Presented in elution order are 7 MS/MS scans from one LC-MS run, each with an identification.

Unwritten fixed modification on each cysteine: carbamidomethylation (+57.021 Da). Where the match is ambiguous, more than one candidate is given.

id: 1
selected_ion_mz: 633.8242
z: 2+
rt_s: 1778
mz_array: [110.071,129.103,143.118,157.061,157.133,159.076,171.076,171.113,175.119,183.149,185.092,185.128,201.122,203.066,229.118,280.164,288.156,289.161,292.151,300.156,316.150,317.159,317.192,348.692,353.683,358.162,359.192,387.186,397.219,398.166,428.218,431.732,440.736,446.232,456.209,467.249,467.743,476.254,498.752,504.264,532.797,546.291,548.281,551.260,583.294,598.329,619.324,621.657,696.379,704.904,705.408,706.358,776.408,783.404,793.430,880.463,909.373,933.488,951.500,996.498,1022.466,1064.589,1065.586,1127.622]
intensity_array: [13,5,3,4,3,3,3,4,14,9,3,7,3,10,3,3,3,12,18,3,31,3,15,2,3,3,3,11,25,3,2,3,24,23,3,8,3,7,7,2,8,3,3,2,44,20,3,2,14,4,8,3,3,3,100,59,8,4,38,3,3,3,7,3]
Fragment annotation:
175.119 y1 +R
317.192 y3 +AA
446.232 y4 +E
583.294 y5 +H
696.379 y6 +I
348.692 y6++
793.430 y7 +P
397.219 y7++
880.463 y8 +S
440.736 y8++
951.500 y9 +A
476.254 y9++
1064.589 y10 +L
532.797 y10++
203.066 b2 +SD
316.150 b3 +L
387.186 b4 +A
776.408 y7-NH3
431.732 y8-H2O++
933.488 y9-H2O
467.249 y9-H2O++
467.743 y9-NH3++
456.209 b5-H2O
288.156 a3
359.192 a4
157.133 internal LA-CO
159.076 internal AS
185.092 internal SP
185.128 internal LA
201.122 internal DL-CO
229.118 internal DL
300.156 internal DLA
548.281 internal PIHEA
110.071 immonium H
Top hit: SDLASPIHEAAR
How sure: confident, 99%

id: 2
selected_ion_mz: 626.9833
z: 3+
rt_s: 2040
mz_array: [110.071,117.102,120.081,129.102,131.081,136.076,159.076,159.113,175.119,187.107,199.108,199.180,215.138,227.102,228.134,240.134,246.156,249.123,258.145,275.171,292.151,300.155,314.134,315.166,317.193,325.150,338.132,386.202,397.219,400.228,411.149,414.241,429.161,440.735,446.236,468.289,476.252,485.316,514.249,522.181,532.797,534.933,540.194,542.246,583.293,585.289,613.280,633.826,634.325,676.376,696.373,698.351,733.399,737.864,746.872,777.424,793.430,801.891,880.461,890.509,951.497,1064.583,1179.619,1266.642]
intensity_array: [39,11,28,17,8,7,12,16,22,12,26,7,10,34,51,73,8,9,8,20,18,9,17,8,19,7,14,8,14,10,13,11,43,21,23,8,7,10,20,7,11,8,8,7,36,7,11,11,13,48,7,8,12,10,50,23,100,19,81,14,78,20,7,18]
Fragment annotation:
175.119 y1 +R
246.156 y2 +A
317.193 y3 +A
446.236 y4 +E
583.293 y5 +H
292.151 y5++
696.373 y6 +I
793.430 y7 +P
397.219 y7++
880.461 y8 +S
440.735 y8++
951.497 y9 +A
476.252 y9++
1064.583 y10 +L
532.797 y10++
1179.619 y11 +D
1266.642 y12 +S
633.826 y12++
698.351 y13++ +E
746.872 y14++ +P
159.076 b2 +AS
258.145 b3 +V
386.202 b4 +Q
737.864 y14-H2O++
801.891 y15-H2O++
240.134 b3-H2O
131.081 a2
159.113 internal SV-CO
187.107 internal SV
199.108 internal PE-CO
227.102 internal PE
228.134 internal VQ
300.155 internal DLA
314.134 internal PES
315.166 internal SVQ
429.161 internal PESD
542.246 internal PESDL
613.280 internal PESDLA
110.071 immonium H
634.325 y12++ isotope
Top hit: ASVQPESDLASPIHEAAR at M+1
How sure: fairly confident, 90%

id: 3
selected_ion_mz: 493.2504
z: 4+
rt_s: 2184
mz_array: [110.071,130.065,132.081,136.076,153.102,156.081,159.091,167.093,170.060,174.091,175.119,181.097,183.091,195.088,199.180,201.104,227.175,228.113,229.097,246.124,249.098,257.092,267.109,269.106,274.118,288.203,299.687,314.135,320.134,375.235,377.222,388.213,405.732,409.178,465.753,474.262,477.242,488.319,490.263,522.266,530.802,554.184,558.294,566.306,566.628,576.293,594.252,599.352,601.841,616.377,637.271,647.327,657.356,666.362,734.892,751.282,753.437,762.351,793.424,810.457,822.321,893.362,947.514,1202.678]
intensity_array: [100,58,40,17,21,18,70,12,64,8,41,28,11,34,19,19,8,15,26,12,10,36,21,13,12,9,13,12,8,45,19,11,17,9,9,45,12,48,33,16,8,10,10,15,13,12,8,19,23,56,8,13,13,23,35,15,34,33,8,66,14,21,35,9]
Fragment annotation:
175.119 y1 +R
288.203 y2 +L
375.235 y3 +S
488.319 y4 +L
616.377 y5 +Q
753.437 y6 +H
377.222 y6++
810.457 y7 +G
405.732 y7++
947.514 y8 +H
474.262 y8++
530.802 y9++ +I
1202.678 y11 +AA
601.841 y11++
666.362 y12++ +E
734.892 y13++ +H
490.263 y13+++
274.118 b2 +WS
599.352 y5-NH3
299.687 y5-H2O++
793.424 y7-NH3
465.753 y8-NH3++
657.356 y12-H2O++
246.124 a2
167.093 internal HG-CO
195.088 internal HG
249.098 internal HE-H2O
267.109 internal HE
269.106 internal MH
637.271 internal PMHEAA
110.071 immonium H
159.091 immonium W
Top hit: WSPMHEAAIHGHQLSLR
How sure: confident, 99%

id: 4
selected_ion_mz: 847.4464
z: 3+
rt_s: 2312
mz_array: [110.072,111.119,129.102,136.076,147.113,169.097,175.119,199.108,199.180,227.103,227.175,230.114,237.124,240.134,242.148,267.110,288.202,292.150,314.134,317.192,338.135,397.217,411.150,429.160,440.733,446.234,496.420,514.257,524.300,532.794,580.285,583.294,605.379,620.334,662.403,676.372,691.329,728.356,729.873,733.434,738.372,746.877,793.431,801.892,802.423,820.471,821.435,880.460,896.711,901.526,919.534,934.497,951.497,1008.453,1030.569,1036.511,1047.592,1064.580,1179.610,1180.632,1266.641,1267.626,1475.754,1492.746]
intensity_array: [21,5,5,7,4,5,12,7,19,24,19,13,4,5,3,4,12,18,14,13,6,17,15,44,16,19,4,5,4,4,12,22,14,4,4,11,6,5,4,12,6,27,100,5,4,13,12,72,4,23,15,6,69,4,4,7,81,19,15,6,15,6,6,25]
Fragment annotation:
175.119 y1 +R
317.192 y3 +AA
446.234 y4 +E
583.294 y5 +H
292.150 y5++
793.431 y7 +PI
397.217 y7++
880.460 y8 +S
440.733 y8++
951.497 y9 +A
1064.580 y10 +L
532.794 y10++
1179.610 y11 +D
1266.641 y12 +S
1492.746 y14 +PE
746.877 y14++
1036.511 y20++
227.175 b2 +LL
605.379 b5 +LQH
662.403 b6 +G
733.434 b7 +A
820.471 b8 +S
919.534 b9 +V
1047.592 b10 +Q
524.300 b10++
1475.754 b14
738.372 b14++
801.892 y15-H2O++
901.526 b9-H2O
1030.569 b10-NH3
729.873 b14-NH3++
821.435 b16-H2O++
199.180 a2
199.108 internal PE-CO
227.103 internal PE
242.148 internal LQ
267.110 internal HE
314.134 internal PES
429.160 internal PESD
110.072 immonium H
Top hit: LLLQHGASVQPESDLASPIHEAAR at M+1
How sure: fairly confident, 90%

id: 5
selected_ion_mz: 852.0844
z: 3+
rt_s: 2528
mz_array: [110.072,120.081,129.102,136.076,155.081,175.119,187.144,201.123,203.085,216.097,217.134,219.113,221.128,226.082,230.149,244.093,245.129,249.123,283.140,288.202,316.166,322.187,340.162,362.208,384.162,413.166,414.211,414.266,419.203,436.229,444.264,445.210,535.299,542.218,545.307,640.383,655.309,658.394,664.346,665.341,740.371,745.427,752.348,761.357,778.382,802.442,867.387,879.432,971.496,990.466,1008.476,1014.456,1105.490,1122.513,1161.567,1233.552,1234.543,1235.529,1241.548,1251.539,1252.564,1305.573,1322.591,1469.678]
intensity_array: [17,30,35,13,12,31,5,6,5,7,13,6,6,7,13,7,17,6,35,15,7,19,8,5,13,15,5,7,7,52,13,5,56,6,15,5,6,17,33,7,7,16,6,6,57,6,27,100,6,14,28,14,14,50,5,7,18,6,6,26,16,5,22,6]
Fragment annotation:
175.119 y1 +R
322.187 y2 +F
436.229 y3 +N
535.299 y4 +V
664.346 y5 +E
778.382 y6 +N
879.432 y7 +T
1008.476 y8 +E
1122.513 y9 +N
1251.539 y10 +E
1322.591 y11 +A
1469.678 y12 +F
414.266 b4
545.307 b5 +M
658.394 b6 +L
745.427 b7 +S
802.442 b8 +G
419.203 y3-NH3
761.357 y6-NH3
990.466 y8-H2O
1105.490 y9-NH3
1233.552 y10-H2O
1234.543 y10-NH3
1305.573 y11-NH3
867.387 y15-H2O++
640.383 b6-H2O
187.144 a2
155.081 internal GP
201.123 internal LS
203.085 internal AM
216.097 internal TN
219.113 internal FA
226.082 internal EN-H2O
244.093 internal EN
283.140 internal PGQ
316.166 internal AML
340.162 internal GPGQ
444.264 internal IKAM
120.081 immonium F
Top hit: TIKAMLSGPGQFAENETNEVNFR at M+1
How sure: fairly confident, 90%

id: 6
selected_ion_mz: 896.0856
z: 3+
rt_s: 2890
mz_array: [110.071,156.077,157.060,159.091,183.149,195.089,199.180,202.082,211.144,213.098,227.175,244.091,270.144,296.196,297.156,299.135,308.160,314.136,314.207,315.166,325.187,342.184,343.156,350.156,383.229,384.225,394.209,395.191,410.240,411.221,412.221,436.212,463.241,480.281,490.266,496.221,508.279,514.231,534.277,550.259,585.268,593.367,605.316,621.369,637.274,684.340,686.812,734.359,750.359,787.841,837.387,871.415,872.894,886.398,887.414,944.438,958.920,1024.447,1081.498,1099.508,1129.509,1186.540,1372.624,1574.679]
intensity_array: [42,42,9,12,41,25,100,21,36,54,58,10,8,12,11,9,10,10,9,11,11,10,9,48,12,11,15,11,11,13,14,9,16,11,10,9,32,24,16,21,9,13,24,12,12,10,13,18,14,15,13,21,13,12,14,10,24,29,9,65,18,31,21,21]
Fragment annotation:
156.077 y1 +H
213.098 y2 +G
350.156 y3 +H
463.241 y4 +I
534.277 y5 +A
605.316 y6 +A
734.359 y7 +E
871.415 y8 +H
436.212 y8++
1099.508 y10 +PM
550.259 y10++
1186.540 y11 +S
1372.624 y12 +W
686.812 y12++
1574.679 y14 +SD
787.841 y14++
872.894 y16++ +AV
958.920 y18++ +GD
1024.447 y19++ +M
1129.509 y21++ +PL
227.175 b2 +LL
314.207 b3 +S
195.089 y2-H2O
1081.498 y10-H2O
296.196 b3-H2O
410.240 b4-H2O
411.221 b4-NH3
508.279 b5-NH3
199.180 a2
183.149 internal PL-CO
202.082 internal SN
211.144 internal PL
244.091 internal GDA
297.156 internal LSN-H2O
299.135 internal SNP
315.166 internal LSN
325.187 internal NPL
342.184 internal PLM
412.221 internal LSNP
514.231 internal PLMGD
585.268 internal PLMGDA
637.274 internal PMHEAA
110.071 immonium H
159.091 immonium W
Top hit: LLSNPLMGDAVSDWSPMHEAAIHGH at M+1
How sure: fairly confident, 85%
Other contenders: LLSN(+0.98)PLMGDAVSDWSPMHEAAIHGH (doubtful, 5%)
The extra dalton could be deamidation or an isotope peak.

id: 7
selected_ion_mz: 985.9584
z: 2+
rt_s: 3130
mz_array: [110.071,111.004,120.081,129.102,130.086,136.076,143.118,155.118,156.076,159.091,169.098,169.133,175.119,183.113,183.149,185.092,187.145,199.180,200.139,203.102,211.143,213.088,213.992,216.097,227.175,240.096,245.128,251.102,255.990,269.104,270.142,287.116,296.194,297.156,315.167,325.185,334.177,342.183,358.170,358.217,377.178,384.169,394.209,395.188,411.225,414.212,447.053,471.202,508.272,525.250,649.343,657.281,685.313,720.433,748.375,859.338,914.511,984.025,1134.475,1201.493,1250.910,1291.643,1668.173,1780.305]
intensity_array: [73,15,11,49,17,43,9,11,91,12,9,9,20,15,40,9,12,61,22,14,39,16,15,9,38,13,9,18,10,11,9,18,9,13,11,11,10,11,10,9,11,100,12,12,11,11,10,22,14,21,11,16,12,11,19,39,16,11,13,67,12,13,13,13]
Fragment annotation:
156.076 y1 +H
287.116 y2 +M
384.169 y3 +P
471.202 y4 +S
657.281 y5 +W
859.338 y7 +SD
1201.493 y11
227.175 b2 +LL
269.104 y2-H2O
296.194 b3-H2O
411.225 b4-NH3
508.272 b5-NH3
199.180 a2
183.149 internal PL-CO
185.092 internal SP
211.143 internal PL
297.156 internal LSN-H2O
315.167 internal LSN
325.185 internal NPL
342.183 internal PLM
110.071 immonium H
159.091 immonium W
Top hit: LLSNPLMGDAVSDWSPMH at M+1
How sure: fairly confident, 85%
Other contenders: LLSN(+0.98)PLMGDAVSDWSPMH (doubtful, 5%)
The extra dalton could be deamidation or an isotope peak.

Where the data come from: The sample material stems from Homo sapiens. Precursors were fragmented using HCD.